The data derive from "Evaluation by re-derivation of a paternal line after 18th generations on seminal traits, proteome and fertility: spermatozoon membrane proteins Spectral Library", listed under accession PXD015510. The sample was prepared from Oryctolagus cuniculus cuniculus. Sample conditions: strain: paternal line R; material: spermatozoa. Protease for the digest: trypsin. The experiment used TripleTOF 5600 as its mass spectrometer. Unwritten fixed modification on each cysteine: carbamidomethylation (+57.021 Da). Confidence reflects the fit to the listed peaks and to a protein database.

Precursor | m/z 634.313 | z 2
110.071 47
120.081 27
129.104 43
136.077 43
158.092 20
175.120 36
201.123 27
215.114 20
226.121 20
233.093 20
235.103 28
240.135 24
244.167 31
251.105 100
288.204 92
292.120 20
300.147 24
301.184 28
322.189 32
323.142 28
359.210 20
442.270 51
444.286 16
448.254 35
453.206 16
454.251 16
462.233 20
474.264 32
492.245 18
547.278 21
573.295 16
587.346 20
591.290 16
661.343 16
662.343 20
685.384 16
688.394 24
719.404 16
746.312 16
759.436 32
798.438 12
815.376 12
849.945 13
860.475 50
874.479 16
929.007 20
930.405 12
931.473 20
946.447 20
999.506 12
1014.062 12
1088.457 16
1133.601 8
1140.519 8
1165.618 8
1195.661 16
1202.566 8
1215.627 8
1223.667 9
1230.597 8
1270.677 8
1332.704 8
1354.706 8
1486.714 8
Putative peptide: DYETATLADIR
Confidence in the match: 99%
Calculated monoisotopic mass: 1266.6092 Da; Bond coverage: 7 of 10; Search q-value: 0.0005; Protein match: Actinin alpha 4 (ACTN4, G1TUC8); Location: 209-219; Protein's organism: Oryctolagus cuniculus; Neutral mass: 1266.611 Da
Fragment assignments:
- immonium Y, 136.077
- y1-NH3, 158.092
- y1, 175.120
- a2, 251.105
- y2, 288.204
- y4, 474.264
- y5, 587.346
- y6, 688.394
- y7, 759.436
- y8, 860.475